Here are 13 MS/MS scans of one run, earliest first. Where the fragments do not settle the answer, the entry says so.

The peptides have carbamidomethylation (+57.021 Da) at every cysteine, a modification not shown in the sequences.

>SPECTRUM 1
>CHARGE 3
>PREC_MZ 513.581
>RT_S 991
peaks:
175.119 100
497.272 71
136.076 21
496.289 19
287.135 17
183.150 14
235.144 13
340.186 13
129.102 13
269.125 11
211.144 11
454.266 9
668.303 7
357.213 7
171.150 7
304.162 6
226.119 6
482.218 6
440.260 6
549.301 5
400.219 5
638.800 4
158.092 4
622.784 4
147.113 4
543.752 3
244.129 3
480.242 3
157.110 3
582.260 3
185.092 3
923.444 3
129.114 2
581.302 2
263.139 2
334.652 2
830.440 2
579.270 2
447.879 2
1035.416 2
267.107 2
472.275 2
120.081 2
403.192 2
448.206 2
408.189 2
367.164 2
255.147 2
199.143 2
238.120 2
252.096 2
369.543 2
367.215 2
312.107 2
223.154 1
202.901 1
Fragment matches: 147.11 is y1 +K, 408.19 is y3 +CT, 668.30 is y5 +PY, 334.65 is y5^2, 1035.42 is y8 +DDH, 582.26 is y9^2 +K, 638.80 is y10^2 +L, 263.14 is b2 +YV, 129.10 is y1-H2O, 235.14 is a2, 136.08 is Imm-Y
Sequence: YVLKDDHPYCTK, 0.90
Matched intensity: 16%

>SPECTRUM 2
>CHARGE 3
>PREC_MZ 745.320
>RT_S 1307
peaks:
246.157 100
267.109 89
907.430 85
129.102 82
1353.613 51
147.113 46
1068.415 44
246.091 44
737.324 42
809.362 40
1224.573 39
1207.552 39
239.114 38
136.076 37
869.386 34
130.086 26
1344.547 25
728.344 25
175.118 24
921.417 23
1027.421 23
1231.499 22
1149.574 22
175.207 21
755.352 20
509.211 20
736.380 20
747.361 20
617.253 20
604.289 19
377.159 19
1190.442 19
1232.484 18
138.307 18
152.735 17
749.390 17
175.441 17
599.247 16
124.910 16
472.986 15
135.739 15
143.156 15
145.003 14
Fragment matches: 175.12 is y1 +R, 907.43 is y8, 1207.55 is y10 +YH, 604.29 is y10^2, 737.32 is y12^2 +HE, 809.36 is y14^2 +GS, 921.42 is y16^2 +SH, 246.09 is b2 +MN, 617.25 is b5 +FSH, 1027.42 is b9, 869.39 is y15-NH3^2, 599.25 is b5-H2O, 136.08 is Imm-Y
Sequence: MNFSHGSHEYHSETMANVR, 0.90
Matched intensity: 33%

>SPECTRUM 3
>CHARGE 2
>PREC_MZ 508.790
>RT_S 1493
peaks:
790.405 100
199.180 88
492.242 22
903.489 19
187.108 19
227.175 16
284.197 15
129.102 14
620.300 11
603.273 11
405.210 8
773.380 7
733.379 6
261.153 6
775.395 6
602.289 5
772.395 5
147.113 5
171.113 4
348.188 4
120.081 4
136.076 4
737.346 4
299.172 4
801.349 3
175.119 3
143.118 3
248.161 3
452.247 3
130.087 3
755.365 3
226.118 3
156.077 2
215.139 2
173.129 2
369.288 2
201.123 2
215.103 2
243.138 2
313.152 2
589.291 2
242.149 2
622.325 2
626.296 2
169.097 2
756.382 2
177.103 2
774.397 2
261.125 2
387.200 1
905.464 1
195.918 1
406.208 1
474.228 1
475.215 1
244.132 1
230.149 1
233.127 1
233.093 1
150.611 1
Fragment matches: 147.11 is y1 +K, 261.15 is y2 +N, 348.19 is y3 +S, 405.21 is y4 +G, 492.24 is y5 +S, 620.30 is y6 +Q, 733.38 is y7 +L, 790.41 is y8 +G, 903.49 is y9 +I, 452.25 is y9^2, 227.18 is b2 +II, 284.20 is b3 +G, 129.10 is y1-H2O, 130.09 is y1-NH3, 244.13 is y2-NH3, 387.20 is y4-H2O, 474.23 is y5-H2O, 475.22 is y5-NH3, 602.29 is y6-H2O, 603.27 is y6-NH3, 772.40 is y8-H2O, 773.38 is y8-NH3, 199.18 is a2, 143.12 is internal IG-CO, 171.11 is internal IG, 242.15 is internal LQ, 299.17 is internal GLQ
Sequence: IIGLQSGSNK, 0.99
Matched intensity: 80%

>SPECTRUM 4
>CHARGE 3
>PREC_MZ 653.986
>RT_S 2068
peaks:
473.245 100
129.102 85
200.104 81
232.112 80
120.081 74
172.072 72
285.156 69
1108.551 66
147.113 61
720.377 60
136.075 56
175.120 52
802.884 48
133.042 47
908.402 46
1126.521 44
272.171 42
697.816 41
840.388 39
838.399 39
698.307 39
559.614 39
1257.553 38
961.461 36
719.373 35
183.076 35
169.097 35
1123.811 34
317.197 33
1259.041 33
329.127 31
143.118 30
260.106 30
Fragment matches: 175.12 is y1 +R, 317.20 is y3 +AA, 840.39 is y8, 1126.52 is y11 +ASQ, 1257.55 is y12 +M, 697.82 is y13^2 +H, 802.88 is y15^2 +PL, 838.40 is y16^2 +A, 172.07 is b2 +NG, 285.16 is b3 +L
Sequence: NGLAPLHMASQGDHVDAAR, 0.99
Matched intensity: 29%

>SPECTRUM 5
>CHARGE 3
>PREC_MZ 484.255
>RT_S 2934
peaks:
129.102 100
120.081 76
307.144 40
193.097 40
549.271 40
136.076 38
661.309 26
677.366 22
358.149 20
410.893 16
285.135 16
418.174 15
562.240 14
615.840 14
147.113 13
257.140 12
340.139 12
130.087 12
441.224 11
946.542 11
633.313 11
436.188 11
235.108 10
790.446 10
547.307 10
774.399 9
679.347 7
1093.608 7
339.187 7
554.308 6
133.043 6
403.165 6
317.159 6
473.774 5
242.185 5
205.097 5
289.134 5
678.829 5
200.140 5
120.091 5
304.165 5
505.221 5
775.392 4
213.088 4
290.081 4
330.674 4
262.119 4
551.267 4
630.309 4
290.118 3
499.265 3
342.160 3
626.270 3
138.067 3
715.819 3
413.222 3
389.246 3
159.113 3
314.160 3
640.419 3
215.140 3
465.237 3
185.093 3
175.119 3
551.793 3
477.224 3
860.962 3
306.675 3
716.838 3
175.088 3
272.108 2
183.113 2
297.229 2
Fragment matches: 147.11 is y1 +K, 307.14 is y2 +C, 436.19 is y3 +E, 549.27 is y4 +L, 677.37 is y5 +K, 339.19 is y5^2, 790.45 is y6 +L, 946.54 is y8 +GV, 473.77 is y8^2, 1093.61 is y9 +F, 547.31 is y9^2, 615.84 is y10^2 +H, 410.89 is y10^3, 358.15 is b3 +GYH, 505.22 is b4 +F, 562.24 is b5 +G, 661.31 is b6 +V, 774.40 is b7 +L, 129.10 is y1-H2O, 130.09 is y1-NH3, 289.13 is y2-H2O, 290.12 is y2-NH3, 418.17 is y3-H2O, 330.67 is y5-NH3^2, 340.14 is b3-H2O, 193.10 is a2, 477.22 is a4, 633.31 is a6, 205.10 is internal FG, 242.19 is internal LK, 257.14 is internal HF-CO, 285.14 is internal HF, 290.08 is internal EC, 304.17 is internal FGV, 403.17 is internal LEC, 441.22 is internal HFGV, 120.08 is Imm-F, 133.04 is Imm-C(cam), 136.08 is Imm-Y
Sequence: GYHFGVLKLECK, 0.99
Matched intensity: 84%

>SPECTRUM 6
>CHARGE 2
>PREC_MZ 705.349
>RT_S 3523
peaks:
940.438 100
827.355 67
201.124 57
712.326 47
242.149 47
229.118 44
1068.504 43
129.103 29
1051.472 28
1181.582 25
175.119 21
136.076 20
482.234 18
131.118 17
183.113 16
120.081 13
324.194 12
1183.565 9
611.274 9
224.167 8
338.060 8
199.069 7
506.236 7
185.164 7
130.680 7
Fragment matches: 175.12 is y1 +R, 482.23 is y4 +SYG, 611.27 is y5 +E, 712.33 is y6 +T, 827.36 is y7 +D, 940.44 is y8 +L, 1068.50 is y9 +Q, 1181.58 is y10 +L, 229.12 is b2 +EV, 1051.47 is y9-NH3, 324.19 is b3-H2O, 201.12 is a2, 242.15 is internal LQ, 136.08 is Imm-Y
Sequence: EVLQLDTESYGR, 0.99
Matched intensity: 81%

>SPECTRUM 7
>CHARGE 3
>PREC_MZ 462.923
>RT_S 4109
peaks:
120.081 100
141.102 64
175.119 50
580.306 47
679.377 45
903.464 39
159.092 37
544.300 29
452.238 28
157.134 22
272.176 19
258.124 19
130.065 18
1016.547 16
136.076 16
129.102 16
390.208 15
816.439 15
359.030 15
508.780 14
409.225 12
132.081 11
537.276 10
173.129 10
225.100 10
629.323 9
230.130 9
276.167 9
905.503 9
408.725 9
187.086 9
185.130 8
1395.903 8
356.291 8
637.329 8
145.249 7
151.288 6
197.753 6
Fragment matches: 175.12 is y1 +R, 580.31 is y4 +YIE, 679.38 is y5 +V, 816.44 is y6 +H, 408.73 is y6^2, 903.46 is y7 +S, 452.24 is y7^2, 1016.55 is y8 +L, 508.78 is y8^2, 544.30 is y9^2 +A, 637.33 is y10^2 +W, 272.18 is a2, 157.13 is internal AL-CO, 185.13 is internal AL, 225.10 is internal SH, 230.13 is internal WA-CO, 258.12 is internal WA, 136.08 is Imm-Y, 159.09 is Imm-W
Sequence: IWALSHVYIER, 0.99
Matched intensity: 56%

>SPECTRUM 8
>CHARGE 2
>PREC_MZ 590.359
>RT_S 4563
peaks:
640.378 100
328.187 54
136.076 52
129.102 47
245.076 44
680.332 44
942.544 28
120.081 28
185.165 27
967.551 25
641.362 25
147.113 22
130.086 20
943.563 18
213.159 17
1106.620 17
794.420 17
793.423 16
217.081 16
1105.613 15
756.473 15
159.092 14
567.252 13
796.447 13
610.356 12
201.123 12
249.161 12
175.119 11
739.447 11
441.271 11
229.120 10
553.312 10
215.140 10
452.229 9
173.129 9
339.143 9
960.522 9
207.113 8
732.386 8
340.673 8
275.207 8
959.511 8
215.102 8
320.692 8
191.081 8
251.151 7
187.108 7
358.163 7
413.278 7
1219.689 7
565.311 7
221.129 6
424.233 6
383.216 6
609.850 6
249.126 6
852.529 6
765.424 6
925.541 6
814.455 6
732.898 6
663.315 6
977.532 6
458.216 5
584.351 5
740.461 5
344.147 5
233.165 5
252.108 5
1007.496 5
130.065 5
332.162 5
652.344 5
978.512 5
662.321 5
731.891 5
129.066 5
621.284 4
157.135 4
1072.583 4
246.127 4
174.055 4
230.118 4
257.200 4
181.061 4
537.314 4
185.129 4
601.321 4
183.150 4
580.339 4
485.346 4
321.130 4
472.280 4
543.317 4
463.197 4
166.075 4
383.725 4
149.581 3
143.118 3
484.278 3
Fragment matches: 175.12 is y1 +R, 640.38 is y6, 320.69 is y6^2, 739.45 is y7 +V, 852.53 is y8 +L, 967.55 is y9 +D, 484.28 is y9^2, 213.16 is b2 +LV, 328.19 is b3 +D, 441.27 is b4 +L, 185.17 is a2, 413.28 is a4
Sequence: LVDLVPPTGLR, 0.99
Matched intensity: 24%

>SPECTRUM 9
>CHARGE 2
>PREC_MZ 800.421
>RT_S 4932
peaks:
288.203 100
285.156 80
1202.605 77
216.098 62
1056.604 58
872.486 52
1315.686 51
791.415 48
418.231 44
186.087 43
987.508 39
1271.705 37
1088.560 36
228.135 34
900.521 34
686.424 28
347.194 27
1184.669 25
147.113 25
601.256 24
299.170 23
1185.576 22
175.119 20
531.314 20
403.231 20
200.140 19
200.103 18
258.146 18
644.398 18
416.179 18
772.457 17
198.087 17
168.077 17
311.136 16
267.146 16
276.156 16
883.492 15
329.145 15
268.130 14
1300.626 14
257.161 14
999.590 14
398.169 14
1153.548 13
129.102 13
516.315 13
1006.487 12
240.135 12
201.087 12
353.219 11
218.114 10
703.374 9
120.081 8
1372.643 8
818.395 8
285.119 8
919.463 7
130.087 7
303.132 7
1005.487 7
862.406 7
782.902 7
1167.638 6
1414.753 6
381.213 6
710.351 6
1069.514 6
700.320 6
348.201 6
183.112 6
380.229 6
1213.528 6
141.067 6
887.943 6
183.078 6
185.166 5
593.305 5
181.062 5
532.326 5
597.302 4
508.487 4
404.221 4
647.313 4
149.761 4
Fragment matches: 147.11 is y1 +K, 276.16 is y2 +E, 347.19 is y3 +A, 418.23 is y4 +A, 531.31 is y5 +L, 644.40 is y6 +L, 772.46 is y7 +Q, 900.52 is y8 +Q, 999.59 is y9 +V, 1056.60 is y10 +G, 1184.67 is y11 +Q, 1271.71 is y12 +S, 201.09 is b2 +(ac)-AS, 329.15 is b3 +Q, 416.18 is b4 +S, 601.26 is b6 +QG, 700.32 is b7 +V, 1069.51 is b10 +QQL, 129.10 is y1-H2O, 130.09 is y1-NH3, 258.15 is y2-H2O, 883.49 is y8-NH3, 1167.64 is y11-NH3, 183.08 is b2-H2O, 311.14 is b3-H2O, 398.17 is b4-H2O, 791.42 is p-H2O^2, 285.12 is internal SQS-H2O, 285.16 is internal QGV, 303.13 is internal SQS
Sequence: (ac)-ASQSQGVQQLLAAEK, 0.99
Matched intensity: 40%

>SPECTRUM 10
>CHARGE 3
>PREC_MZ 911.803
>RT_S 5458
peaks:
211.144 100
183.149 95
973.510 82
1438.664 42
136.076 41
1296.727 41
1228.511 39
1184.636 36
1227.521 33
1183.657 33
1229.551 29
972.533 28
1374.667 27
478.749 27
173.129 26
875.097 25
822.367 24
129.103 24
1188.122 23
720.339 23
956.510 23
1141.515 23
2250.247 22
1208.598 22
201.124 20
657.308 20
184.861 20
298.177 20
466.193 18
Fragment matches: 822.37 is y7, 1227.52 is y11, 973.51 is b9, 1183.66 is b11 +PI, 1296.73 is b12 +I, 956.51 is b18^2, 129.10 is y1-H2O, 211.14 is b2-NH3, 478.75 is b9-NH3^2, 173.13 is internal TV-CO, 201.12 is internal TV, 298.18 is internal TVP, 136.08 is Imm-Y
Sequence: KVGYNPNTVPIIPISGFNGDNM(ox)LEK, 0.60

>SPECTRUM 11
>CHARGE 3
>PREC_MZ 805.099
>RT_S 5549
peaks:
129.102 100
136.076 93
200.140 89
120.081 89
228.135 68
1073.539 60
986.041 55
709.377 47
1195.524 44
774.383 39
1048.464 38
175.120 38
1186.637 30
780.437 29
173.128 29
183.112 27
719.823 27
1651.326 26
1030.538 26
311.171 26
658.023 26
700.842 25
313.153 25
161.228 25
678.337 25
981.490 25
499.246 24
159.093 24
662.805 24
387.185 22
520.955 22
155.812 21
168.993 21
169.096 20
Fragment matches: 175.12 is y1 +R, 774.38 is y7, 1073.54 is y10 +GNK, 1186.64 is y11 +I, 780.44 is y14^2 +IFL, 986.04 is y18^2, 228.14 is b2 +NL, 311.17 is b3-H2O, 200.14 is a2, 313.15 is internal TNP, 120.08 is Imm-F
Sequence: NLTNPNTVIFLIGNKGDLDAQR, 0.90
Matched intensity: 42%

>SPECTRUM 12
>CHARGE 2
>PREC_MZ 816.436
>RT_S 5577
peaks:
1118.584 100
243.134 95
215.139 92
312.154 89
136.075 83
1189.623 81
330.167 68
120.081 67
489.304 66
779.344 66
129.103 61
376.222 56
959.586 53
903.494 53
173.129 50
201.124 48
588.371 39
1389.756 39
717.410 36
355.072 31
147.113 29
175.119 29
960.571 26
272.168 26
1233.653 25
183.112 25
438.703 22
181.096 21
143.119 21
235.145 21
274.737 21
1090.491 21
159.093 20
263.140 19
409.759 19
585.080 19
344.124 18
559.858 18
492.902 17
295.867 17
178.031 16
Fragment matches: 147.11 is y1 +K, 376.22 is y3 +TQ, 489.30 is y4 +L, 588.37 is y5 +V, 717.41 is y6 +E, 903.49 is y7 +W, 1118.58 is y9 +SQ, 1189.62 is y10 +A, 243.13 is b2 +LE, 330.17 is b3 +S, 129.10 is y1-H2O, 312.15 is b3-H2O, 215.14 is a2, 173.13 is internal SL-CO, 183.11 is internal SL-H2O, 201.12 is internal SL, 159.09 is Imm-W
Sequence: LESLASQWEVLTQK, 0.99
Matched intensity: 59%

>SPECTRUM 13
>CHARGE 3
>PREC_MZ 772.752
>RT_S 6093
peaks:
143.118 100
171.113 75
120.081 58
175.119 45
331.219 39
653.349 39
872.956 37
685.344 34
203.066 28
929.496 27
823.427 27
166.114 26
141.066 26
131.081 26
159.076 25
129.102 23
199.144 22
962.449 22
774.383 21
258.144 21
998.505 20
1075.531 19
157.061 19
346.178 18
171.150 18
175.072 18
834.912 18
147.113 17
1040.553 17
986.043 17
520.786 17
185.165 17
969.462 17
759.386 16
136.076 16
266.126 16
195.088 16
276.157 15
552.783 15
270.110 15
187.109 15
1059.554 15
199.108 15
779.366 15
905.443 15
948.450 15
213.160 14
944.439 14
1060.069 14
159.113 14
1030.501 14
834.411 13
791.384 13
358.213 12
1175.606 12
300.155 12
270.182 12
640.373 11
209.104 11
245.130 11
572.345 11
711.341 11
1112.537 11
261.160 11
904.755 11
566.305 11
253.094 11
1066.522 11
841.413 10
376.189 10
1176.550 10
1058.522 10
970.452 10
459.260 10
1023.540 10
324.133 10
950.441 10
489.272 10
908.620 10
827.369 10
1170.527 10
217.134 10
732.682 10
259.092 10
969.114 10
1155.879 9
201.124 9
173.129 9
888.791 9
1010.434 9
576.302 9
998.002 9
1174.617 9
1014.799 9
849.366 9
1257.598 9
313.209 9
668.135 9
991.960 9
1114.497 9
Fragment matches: 147.11 is y1 +K, 276.16 is y2 +E, 566.31 is y10^2, 823.43 is y15^2, 872.96 is y16^2 +V, 929.50 is y17^2 +L, 986.04 is y18^2 +L, 199.11 is b2 +TP, 346.18 is b3 +F, 459.26 is b4 +L, 572.35 is b5 +L, 129.10 is y1-H2O, 258.14 is y2-H2O, 171.11 is a2, 270.18 is internal LVG, 358.21 is internal PFL, 120.08 is Imm-F
Sequence: TPFLLVGTQIDLRDDAATIEK, 0.90
Matched intensity: 24%

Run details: Enzyme used for proteolysis: trypsin. Instrument: Q Exactive HF.